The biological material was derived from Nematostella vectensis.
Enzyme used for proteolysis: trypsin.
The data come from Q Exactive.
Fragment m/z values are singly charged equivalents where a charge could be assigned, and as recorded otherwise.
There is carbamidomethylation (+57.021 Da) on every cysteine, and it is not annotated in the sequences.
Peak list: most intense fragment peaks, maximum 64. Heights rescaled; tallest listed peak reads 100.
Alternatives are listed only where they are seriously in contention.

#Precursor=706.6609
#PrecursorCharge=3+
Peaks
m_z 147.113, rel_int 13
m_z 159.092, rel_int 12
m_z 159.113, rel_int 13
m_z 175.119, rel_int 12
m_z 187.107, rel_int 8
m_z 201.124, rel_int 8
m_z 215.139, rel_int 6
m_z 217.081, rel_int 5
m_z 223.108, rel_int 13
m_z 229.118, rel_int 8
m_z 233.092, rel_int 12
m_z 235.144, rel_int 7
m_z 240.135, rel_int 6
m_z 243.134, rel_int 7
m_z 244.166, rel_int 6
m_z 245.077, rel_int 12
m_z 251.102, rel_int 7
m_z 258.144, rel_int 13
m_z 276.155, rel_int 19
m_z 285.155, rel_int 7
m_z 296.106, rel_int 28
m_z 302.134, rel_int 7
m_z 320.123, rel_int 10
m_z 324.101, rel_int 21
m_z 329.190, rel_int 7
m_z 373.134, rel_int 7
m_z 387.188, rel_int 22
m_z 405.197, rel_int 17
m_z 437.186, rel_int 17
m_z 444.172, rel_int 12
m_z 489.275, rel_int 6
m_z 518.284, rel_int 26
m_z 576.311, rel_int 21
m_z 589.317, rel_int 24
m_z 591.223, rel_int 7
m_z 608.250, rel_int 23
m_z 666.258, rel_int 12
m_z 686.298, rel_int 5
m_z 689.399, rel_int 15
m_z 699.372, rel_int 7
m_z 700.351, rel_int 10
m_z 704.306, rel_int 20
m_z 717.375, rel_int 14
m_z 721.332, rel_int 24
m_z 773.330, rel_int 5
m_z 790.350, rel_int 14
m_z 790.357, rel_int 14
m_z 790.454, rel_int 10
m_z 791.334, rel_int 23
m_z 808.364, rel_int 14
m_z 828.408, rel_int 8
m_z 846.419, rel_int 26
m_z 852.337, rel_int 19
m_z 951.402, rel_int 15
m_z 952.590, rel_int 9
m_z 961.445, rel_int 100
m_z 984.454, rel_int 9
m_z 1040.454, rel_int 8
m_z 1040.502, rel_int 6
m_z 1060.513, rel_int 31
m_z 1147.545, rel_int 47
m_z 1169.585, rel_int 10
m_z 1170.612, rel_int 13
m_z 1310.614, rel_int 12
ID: CYIGNLSYSVDEQALEEK
Reliability: 99%
Modified residues: only the fixed ones | Formula: C91H140N22O34S | Theoretical neutral mass: 2116.9623 Da | Matched intensity: 75% | Bonds covered: 15 of 17 | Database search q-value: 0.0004 | Order not shown by the fragments: C1-Y2, G4-N5
Fragment annotation:
y(8) 961.45
y(10) 1147.55
y(9) 1060.51
a(2) 296.11
y(7) 846.42
y(4) 518.28
y(5) 589.32
b(6) 721.33
b(5) 608.25
b(7)-NH3 791.33
y(3)-H2O 387.19
b(2) 324.10
b(6)-NH3 704.31
y(2) 276.16
y(3) 405.20
b(3) 437.19
y(6) 717.38
b(7) 808.36
b(7)-H2O 790.36
y(1) 147.11
y(2)-H2O 258.14
internal SV-CO 159.11
internal SY-CO 223.11
internal SY-H2O 233.09
y(11) 1310.61
internal DE 245.08
internal DEQA 444.17
y(6)-NH3 700.35
y(7)-H2O 828.41
internal LS 201.12
b(9)-H2O 1040.45
internal SV 187.11
internal IGN 285.16
b(5)-NH3 591.22
internal SVD 302.13
internal DEQ 373.13
internal LE 243.13
internal SY 251.10
y(6)-H2O 699.37
internal LE-CO 215.14
internal DE-CO 217.08